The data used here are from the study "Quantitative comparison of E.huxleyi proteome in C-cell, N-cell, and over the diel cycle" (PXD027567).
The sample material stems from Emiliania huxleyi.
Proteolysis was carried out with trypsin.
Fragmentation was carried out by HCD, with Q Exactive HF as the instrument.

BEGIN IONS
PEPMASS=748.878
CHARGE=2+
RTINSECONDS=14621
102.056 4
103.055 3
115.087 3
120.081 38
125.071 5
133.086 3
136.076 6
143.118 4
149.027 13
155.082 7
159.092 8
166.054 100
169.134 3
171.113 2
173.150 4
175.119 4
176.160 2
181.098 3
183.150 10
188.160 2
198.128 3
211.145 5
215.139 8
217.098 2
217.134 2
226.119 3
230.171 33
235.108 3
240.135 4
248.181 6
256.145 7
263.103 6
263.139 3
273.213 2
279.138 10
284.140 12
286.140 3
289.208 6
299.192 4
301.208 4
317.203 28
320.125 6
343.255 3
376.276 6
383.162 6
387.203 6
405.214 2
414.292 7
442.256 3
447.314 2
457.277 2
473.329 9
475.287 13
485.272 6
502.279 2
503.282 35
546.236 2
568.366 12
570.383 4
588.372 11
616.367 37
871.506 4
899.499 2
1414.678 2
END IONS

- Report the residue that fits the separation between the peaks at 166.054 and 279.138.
  Observed 113.084, residue mass 113.084, matched to leucine or isoleucine (L/I).

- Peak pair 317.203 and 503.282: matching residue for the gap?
  With a residue mass of 186.079, tryptophan (W) matches the gap of 186.079.

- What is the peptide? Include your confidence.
  [+229.1629]-SWLPWFDGLM[+15.9949]
Confidence in the match: very high, 99%

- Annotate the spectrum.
  102.056 [y1-CH4SO], 120.081 [imm. F], 143.118 [GL-CO internal], 159.092 [imm. W], 166.054 [y1], 171.113 [GL internal], 183.150 [LP-CO internal], 211.145 [LP internal], 215.139 [y2-CH4SO], 230.171 [cleaved tag], 235.108 [FD-CO internal], 256.145 [PW-CO internal], 263.103 [FD internal], 279.138 [y2], 284.140 [PW internal], 286.140 [DGL internal], 289.208 [a1], 317.203 [b1], 320.125 [FDG internal], 475.287 [a2], 485.272 [b2-H2O], 503.282 [b2], 546.236 [PWFD internal], 588.372 [a3], 616.367 [b3], 871.506 [a5], 899.499 [b5]

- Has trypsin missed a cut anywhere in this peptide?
  Count: 0.

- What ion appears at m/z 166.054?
  The identity of the m/z 166.054 peak is y1: the last residue (M), charge 1+.